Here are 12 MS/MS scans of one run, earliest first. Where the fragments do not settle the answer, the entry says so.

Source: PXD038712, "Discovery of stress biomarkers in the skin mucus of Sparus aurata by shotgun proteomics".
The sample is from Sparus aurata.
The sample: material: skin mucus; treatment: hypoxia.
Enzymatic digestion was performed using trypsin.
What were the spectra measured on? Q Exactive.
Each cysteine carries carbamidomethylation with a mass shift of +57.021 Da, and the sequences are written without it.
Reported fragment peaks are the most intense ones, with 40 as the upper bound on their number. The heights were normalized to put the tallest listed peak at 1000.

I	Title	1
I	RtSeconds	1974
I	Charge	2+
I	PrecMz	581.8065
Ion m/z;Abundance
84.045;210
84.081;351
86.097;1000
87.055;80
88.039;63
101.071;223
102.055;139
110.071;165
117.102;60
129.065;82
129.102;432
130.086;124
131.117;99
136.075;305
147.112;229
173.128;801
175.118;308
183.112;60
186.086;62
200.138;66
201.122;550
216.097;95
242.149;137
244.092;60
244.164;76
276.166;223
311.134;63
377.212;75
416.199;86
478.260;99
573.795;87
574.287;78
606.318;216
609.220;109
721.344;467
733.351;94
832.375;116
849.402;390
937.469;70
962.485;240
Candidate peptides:
1. SLLQDQTTTR	almost certain
Chemical formula: C47H83N15O19
Backbone bonds with an ion: 8 of 9
Residues the ladder does not order: S1-L2
Labelled peaks:
imm(Q-NH3) 84.045
imm(L/I) 86.097
imm(D) 88.039
imm(Q) 101.071
a2 173.128
y1 175.118
b2-H2O 183.112
b2 201.122
internal-QD-CO 216.097
internal-LQ 242.149
internal-QD 244.092
y2 276.166
y3 377.212
y7-H2O^2 416.199
y4 478.260
y5 606.318
y6 721.344
y7-NH3 832.375
y7 849.402
y8 962.485

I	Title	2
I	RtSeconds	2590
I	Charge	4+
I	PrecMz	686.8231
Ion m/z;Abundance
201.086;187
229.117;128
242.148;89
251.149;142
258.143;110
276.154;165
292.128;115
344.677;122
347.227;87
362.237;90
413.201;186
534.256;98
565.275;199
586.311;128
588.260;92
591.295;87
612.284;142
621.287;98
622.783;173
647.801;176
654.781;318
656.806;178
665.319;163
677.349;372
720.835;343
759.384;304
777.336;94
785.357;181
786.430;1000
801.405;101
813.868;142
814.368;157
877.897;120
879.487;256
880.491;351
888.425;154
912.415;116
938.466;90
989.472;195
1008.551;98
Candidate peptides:
1. DESIRVTHESSAQEGQTEAPSLDEK via the M+1 peak	almost certain
Chemical formula: C111H179N33O48
Backbone bonds with an ion: 14 of 24
Residues the ladder does not order: D1-T7, S21-D23, E24-K25
Labelled peaks:
y2-H2O 258.143
y2 276.154
y6^2 344.677
internal-PSLD 413.201
b9^2 534.256
y5 591.295
b11-H2O^2 612.284
b11^2 621.287
b12-H2O^2 647.801
b12^2 656.806
b13^2 720.835
y7 759.384
b14^2 785.357
b7 801.405
b15^2 813.868
b15^2 isotope 814.368
b16^2 877.897
y8 888.425
b8 938.466
y9 989.472

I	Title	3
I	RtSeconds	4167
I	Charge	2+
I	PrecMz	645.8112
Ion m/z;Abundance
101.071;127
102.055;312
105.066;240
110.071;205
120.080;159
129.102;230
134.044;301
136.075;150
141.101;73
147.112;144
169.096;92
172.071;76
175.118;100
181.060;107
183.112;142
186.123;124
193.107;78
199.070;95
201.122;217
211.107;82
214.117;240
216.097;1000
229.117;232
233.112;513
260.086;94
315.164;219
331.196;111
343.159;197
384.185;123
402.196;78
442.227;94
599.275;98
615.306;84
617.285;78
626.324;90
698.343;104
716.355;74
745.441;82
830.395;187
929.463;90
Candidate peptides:
1. SQVSAGSVNVEVD	almost certain
Chemical formula: C52H87N15O23
Backbone bonds with an ion: 9 of 12
Residues the ladder does not order: S1-Q2, A5-S7
Labelled peaks:
imm(Q) 101.071
imm(E) 102.055
y1 134.044
internal-VN-CO 186.123
b2-NH3 199.070
internal-VE-CO 201.122
internal-VE-H2O 211.107
internal-VN 214.117
b2 216.097
internal-VE 229.117
y2 233.112
b3 315.164
internal-NVE 343.159
b4-H2O 384.185
b4 402.196
internal-VNVE 442.227
b7-H2O 599.275
b7 617.285
b8-H2O 698.343
b8 716.355
b9 830.395
b10 929.463

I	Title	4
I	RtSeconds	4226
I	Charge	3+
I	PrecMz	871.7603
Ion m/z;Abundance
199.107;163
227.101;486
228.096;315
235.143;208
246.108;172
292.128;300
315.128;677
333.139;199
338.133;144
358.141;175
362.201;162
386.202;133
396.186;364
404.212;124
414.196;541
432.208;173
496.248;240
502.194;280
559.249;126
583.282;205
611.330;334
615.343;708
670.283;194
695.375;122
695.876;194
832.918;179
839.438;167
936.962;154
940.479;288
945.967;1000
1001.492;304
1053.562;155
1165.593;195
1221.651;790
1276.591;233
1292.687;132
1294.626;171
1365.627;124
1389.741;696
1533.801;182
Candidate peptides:
1. SSASVYQPEMGSPAPAITSHPGVTNK	almost certain
Chemical formula: C112H177N31O39S
Backbone bonds with an ion: 14 of 25
Residues the ladder does not order: S1-A3, Y6-Q7, P8-E9, G11-S12, P15-A16, S19-H20, P21-V23, T24-K26
Labelled peaks:
internal-PE-CO 199.107
internal-PE 227.101
b3-H2O 228.096
b3 246.108
internal-YQ 292.128
b4-H2O 315.128
b4 333.139
internal-PEM 358.141
y3 362.201
a5 404.212
b5-H2O 414.196
b5 432.208
internal-PEMGS 502.194
y12^2 611.330
y6 615.343
y14^2 695.375
y14^2 isotope 695.876
y17^2 832.918
y8 839.438
y19-H2O^2 936.962
y9 940.479
y19^2 945.967
y20-NH3^2 1001.492
y10 1053.562
y12 1221.651
y13 1292.687
y14 1389.741
y16 1533.801

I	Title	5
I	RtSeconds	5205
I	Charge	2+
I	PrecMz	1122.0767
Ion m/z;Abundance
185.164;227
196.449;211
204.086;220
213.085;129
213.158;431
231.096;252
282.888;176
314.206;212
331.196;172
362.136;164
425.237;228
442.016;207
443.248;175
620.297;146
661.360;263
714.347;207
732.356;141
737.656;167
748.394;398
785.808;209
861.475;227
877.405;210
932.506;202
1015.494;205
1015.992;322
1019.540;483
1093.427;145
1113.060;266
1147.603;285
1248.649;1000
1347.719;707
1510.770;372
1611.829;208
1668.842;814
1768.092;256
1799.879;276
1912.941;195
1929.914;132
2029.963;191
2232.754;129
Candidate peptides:
1. LVTEMGTYVTQSALSSSRPSK via the M+1 peak	almost certain
Chemical formula: C95H160N26O34S
Backbone bonds with an ion: 14 of 20
Residues the ladder does not order: L1-V2, M5-G6, S16-R18, P19-K21
Labelled peaks:
a2 185.164
internal-TE-H2O 213.085
b2 213.158
internal-TE 231.096
b3 314.206
y3 331.196
internal-TEM 362.136
b4-H2O 425.237
b4 443.248
y6 661.360
b7-H2O 714.347
b7 732.356
y7 748.394
y8 861.475
b8-H2O 877.405
y9 932.506
y19^2 1015.494
y19^2 isotope 1015.992
y10 1019.540
parent-NH3^2 1113.060
y11 1147.603
y12 1248.649
y13 1347.719
y14 1510.770
y15 1611.829
y17 1799.879
y19 2029.963

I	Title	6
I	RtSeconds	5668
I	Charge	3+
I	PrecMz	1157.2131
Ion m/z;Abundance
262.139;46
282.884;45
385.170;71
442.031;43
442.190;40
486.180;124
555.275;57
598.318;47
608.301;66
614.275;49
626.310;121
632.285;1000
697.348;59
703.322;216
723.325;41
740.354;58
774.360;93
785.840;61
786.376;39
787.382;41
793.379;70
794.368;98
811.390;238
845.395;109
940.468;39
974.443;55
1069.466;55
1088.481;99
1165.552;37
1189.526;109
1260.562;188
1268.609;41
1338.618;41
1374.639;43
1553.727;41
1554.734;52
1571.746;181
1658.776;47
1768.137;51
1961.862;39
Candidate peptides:
1. NAPGTEGLAPAEGTGLASDTSPTIATNEAAAPGSEDK via the M+1 peak	highly likely
Chemical formula: C143H230N40O60
Backbone bonds with an ion: 14 of 36
Residues the ladder does not order: N1-L8, P10-G13, T14-T20, P22-I24, P32-E35, D36-K37
Labelled peaks:
y2 262.139
internal-PGTE 385.170
internal-PGTEG 442.190
internal-PGSED 486.180
internal-PGTEGL 555.275
internal-PTIATN 598.318
y6-H2O 614.275
y6 632.285
y7 703.322
b8-NH3 723.325
b8 740.354
y8 774.360
y16^2 786.376
b9-H2O 793.379
b9-NH3 794.368
b9 811.390
y9 845.395
y10 974.443
y11 1088.481
b13 1165.552
y12 1189.526
y13 1260.562
y16-H2O 1553.727
y16-H2O isotope 1554.734
y16 1571.746
y17 1658.776

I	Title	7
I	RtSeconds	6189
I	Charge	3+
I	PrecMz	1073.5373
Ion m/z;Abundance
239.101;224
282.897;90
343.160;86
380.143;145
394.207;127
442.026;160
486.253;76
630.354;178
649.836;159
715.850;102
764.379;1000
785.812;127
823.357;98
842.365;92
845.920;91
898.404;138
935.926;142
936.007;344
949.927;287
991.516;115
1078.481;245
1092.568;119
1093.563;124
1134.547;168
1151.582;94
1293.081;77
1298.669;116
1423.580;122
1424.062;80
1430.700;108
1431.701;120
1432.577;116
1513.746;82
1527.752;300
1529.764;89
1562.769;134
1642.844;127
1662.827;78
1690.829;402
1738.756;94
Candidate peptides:
1. ALEEALNLHTPSASQQPPAQGNFADAANNLK via the M+1 peak	about even
Labelled peaks:
internal-PSAS 343.160
internal-QPPA 394.207
y6 630.354
y14^2 715.850
y15^2 764.379
b16^2 845.920
b9 991.516
b10 1092.568
b10 isotope 1093.563
y11 1134.547
y14 1430.700
y14 isotope 1431.701
y15 1527.752
b15 1562.769
a16 1662.827
b16 1690.829

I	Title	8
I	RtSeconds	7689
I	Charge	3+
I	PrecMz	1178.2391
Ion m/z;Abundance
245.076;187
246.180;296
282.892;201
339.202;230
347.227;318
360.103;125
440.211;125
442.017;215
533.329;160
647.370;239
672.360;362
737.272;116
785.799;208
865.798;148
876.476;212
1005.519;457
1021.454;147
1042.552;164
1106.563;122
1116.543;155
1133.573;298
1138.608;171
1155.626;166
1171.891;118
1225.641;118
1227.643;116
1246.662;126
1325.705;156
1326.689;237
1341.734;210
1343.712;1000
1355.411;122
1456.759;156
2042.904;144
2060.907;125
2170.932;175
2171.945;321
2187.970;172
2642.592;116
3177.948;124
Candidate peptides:
1. QTLDSLRLDLSVDDEDEDQPLQEQTNSVTKV via the M+2 peak	highly likely
Chemical formula: C146H240N40O61
Backbone bonds with an ion: 13 of 30
Residues the ladder does not order: Q1-D9, S11-V12, D14-Q19, Q24-T25, S27-V28, K30-V31
Labelled peaks:
internal-DE 245.076
y2 246.180
internal-QPL 339.202
y3 347.227
internal-DDE 360.103
b4-H2O 440.211
y5 533.329
y6 647.370
y12^2 672.360
y8 876.476
y9 1005.519
b18-H2O^2 1021.454
b9 1042.552
y10-NH3 1116.543
y10 1133.573
b10-NH3 1138.608
b10 1155.626
parent-NH3^3 1171.891
b11-NH3 1225.641
y11 1246.662
y12-H2O 1325.705
y12-NH3 1326.689
b12 1341.734
y12 1343.712
b13 1456.759
b18-NH3 2042.904
b19-NH3 2170.932
y19-H2O 2171.945
b19 2187.970

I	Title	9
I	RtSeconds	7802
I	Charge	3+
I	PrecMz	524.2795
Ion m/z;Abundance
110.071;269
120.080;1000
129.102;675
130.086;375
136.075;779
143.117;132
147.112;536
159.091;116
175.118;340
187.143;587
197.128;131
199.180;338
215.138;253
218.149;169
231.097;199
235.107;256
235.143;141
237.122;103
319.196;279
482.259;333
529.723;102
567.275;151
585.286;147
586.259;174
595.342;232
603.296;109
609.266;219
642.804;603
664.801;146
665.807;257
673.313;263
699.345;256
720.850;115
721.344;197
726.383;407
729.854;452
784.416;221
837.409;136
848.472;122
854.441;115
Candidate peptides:
1. TLTESALQMLYTAK via the M+1 peak	almost certain
Chemical formula: C69H116N16O23S
Backbone bonds with an ion: 9 of 13
Residues the ladder does not order: T1-L2, T3-A6
Labelled peaks:
y1-H2O 129.102
y1-NH3 130.086
imm(Y) 136.075
y1 147.112
a2 187.143
b2-H2O 197.128
b2 215.138
y2 218.149
internal-TE 231.097
y3 319.196
y4 482.259
b6-H2O 585.286
y5 595.342
b6 603.296
y6 726.383
y7-NH3 837.409
y7 854.441

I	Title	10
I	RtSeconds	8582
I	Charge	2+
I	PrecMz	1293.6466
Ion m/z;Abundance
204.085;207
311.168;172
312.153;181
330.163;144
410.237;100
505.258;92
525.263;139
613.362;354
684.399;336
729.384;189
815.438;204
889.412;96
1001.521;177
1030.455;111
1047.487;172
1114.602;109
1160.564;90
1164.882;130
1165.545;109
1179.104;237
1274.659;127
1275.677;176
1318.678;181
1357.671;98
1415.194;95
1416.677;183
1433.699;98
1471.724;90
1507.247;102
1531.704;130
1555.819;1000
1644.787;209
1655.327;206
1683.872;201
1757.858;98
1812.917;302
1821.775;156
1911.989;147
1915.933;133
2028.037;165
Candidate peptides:
1. WSGSQQVEQPSGSILWMAPEVIR via the M+1 peak	highly likely
Chemical formula: C115H177N31O35S
Backbone bonds with an ion: 9 of 22
Residues the ladder does not order: W1-Q6, P10-I14, P19-R23
Labelled peaks:
y5 613.362
y6 684.399
y7 815.438
y8 1001.521
b9 1030.455
y9 1114.602
y14 1555.819
y15 1683.872
y16 1812.917
y17 1911.989

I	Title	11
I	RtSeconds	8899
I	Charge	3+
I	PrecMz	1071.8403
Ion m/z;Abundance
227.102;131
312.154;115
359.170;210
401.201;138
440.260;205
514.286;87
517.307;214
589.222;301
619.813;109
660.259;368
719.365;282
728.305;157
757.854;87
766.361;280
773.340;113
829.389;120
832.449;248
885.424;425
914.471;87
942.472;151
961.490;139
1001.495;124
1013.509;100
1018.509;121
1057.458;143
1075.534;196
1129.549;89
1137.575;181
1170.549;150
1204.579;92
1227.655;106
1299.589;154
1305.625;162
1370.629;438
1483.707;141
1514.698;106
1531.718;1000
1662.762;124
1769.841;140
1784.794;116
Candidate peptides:
1. VTEAIEEGIAAATM[Oxidation]FMPETENELSDTQLR via the M+1 peak	highly likely
2. VTEAIEEGIAAATMFM[Oxidation]PETENELSDTQLR via the M+1 peak	less likely
The peaks do not settle the modification site.
Chemical formula: C135H218N34O52S2
Backbone bonds with an ion: 14 of 28
Residues the ladder does not order: V1-A4, E6-G8, A11-F15, P17-E18, S24-D25, T26-R29
Labelled peaks (first sequence):
internal-PE 227.102
b3-H2O 312.154
b4 401.201
b5 514.286
y4 517.307
y6 719.365
y13-NH3^2 757.854
y13^2 766.361
b8 829.389
y7 832.449
b9 942.472
y8 961.490
b10 1013.509
y9 1075.534
b12-H2O 1137.575
y10 1204.579
y11 1305.625
y13-NH3 1514.698
y13 1531.718
y14 1662.762

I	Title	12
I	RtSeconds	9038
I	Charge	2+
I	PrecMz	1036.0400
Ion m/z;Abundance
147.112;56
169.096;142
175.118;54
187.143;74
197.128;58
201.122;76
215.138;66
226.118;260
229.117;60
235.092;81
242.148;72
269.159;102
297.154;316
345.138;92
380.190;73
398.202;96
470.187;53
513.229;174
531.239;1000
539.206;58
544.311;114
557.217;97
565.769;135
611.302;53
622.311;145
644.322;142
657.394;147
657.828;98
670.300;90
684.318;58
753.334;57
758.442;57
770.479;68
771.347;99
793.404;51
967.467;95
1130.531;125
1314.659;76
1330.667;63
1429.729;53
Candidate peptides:
1. SPDEGAITPVYLALLPAGATD	highly likely
Chemical formula: C93H147N21O32
Backbone bonds with an ion: 9 of 20
Residues the ladder does not order: S1-A6, P9-V10, L12-A13, P16-A19, T20-D21
Labelled peaks:
internal-PA 169.096
internal-IT-CO 187.143
internal-PV 197.128
internal-IT 215.138
internal-PAG 226.118
y2 235.092
internal-GAI 242.148
internal-PAGA 297.154
y4-H2O 345.138
internal-PAGAT 398.202
internal-PDEGA 470.187
y6-H2O 513.229
y6 531.239
b6-H2O 539.206
internal-PVYLA 544.311
b6 557.217
y7 644.322
internal-PVYLAL 657.394
b7 670.300
b8-H2O 753.334
b8 771.347
b10 967.467
b11 1130.531
b13 1314.659